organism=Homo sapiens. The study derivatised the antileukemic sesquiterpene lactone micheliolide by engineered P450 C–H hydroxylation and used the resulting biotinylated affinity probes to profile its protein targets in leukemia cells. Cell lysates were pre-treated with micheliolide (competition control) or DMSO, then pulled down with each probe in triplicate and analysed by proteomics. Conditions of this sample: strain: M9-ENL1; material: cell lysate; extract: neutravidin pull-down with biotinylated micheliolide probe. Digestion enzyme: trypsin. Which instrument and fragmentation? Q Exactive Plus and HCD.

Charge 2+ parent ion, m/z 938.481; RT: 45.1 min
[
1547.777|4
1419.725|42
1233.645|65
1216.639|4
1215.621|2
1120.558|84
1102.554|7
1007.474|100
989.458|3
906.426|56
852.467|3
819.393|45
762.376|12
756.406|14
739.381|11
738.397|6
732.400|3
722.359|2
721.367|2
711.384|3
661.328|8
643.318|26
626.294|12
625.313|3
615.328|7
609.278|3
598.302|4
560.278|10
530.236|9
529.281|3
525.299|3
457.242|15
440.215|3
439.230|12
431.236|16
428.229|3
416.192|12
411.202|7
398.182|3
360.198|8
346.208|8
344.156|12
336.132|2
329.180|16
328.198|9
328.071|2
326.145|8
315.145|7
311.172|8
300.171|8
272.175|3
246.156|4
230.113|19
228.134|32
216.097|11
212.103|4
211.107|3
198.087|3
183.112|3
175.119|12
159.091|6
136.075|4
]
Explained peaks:
159.091: imm. W
175.119: y1
198.087: b2-H2O
216.097: b2
228.134: int(LN)
272.175: int(WL-CO)
300.171: int(WL)
311.172: b3-H2O
315.145: int(QW)
329.180: b3
428.229: int(IQW)
439.230: b4-H2O
440.215: b4-NH3
457.242: b4
529.281: int(TIQW)
615.328: a5
625.313: b5-H2O
626.294: b5-NH3
643.318: b5
738.397: b6-H2O
739.381: b6-NH3
756.406: b6
1102.554: y8-H2O
1120.558: y8
1215.621: y9-H2O
1233.645: y9
1419.725: y10
1547.777: y11
Candidate: NTIQWLENELNRW[+3.9949]R, 0.30
Measured neutral mass: 1874.947 Da